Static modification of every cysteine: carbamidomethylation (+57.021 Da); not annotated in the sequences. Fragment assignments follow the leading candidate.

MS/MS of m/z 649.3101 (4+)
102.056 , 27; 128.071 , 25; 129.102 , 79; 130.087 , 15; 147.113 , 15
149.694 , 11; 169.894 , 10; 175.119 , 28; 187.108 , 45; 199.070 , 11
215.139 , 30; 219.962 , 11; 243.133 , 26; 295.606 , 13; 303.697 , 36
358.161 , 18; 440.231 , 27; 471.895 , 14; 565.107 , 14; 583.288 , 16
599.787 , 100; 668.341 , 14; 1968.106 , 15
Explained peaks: no ion series assigned
Possible peptides: no confident match

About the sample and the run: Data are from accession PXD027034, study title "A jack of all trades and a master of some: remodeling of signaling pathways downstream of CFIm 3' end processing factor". Sample species: Homo sapiens. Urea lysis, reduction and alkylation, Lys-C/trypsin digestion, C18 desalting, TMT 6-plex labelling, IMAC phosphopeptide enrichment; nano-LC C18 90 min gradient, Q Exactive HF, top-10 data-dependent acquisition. Acquired on Q Exactive HF.